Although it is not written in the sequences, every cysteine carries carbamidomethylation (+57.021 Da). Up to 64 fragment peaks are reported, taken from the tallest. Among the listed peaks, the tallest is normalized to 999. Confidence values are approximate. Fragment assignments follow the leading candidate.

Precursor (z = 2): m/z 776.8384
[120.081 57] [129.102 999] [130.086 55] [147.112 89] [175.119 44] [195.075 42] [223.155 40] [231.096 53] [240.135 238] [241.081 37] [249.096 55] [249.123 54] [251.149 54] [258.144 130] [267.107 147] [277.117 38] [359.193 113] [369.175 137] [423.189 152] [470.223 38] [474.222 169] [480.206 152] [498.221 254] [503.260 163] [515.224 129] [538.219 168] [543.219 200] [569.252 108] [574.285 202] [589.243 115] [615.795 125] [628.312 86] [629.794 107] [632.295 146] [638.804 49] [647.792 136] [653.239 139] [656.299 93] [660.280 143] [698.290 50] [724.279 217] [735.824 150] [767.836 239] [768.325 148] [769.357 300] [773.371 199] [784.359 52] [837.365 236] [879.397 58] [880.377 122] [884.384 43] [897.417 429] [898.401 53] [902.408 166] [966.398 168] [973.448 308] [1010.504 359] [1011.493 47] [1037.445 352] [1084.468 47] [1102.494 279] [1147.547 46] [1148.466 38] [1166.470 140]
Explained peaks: y1 +K (147.11) | y3 +M(ox)E (423.19) | y4 +D (538.22) | y5 +D (653.24) | y6 +A (724.28) | y7 +L (837.37) | y8 +E (966.40) | y9 +A (1037.45) | y10 +E (1166.47) | y11 2+ +K (647.79) | y1-H2O (129.10) | y1-NH3 (130.09) | y2-H2O (258.14) | y5-CH4SO (589.24) | y6-CH4SO (660.28) | y8-CH4SO (902.41) | y9-CH4SO (973.45) | y10-H2O (1148.47) | y11-CH4SO 2+ (615.80) | b2-H2O (241.08) | b3-H2O (369.18) | b4-H2O (498.22) | b5-H2O (569.25) | b6-H2O (698.29) | a2 (231.10) | a3 (359.19) | prec-H2O 2+ (767.84) | prec-NH3 2+ (768.33)
Peptide call: EEKEAELADDM(ox)EK (confidence 99%)
Backbone bonds with an ion: 10 of 12 | Precursor neutral mass: 1551.662 Da

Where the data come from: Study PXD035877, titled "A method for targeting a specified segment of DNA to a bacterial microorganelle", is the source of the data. Material from Escherichia coli was analysed. Conditions of this sample: strain: JW0336 (Keio collection, lacI deletion); material: affinity-purified Pdu microcompartments; treatment: L-arabinose induction; dose: 0.4% L-arabinose; time: 1 h induction; medium: M9 minimal medium with 0.2% glucose; extract: SDS-PAGE gel band tryptic digest; method: nanoLC C18, solariX XR FT-ICR, HCD MS/MS. Protease for the digest: trypsin. Peptides were fragmented with HCD.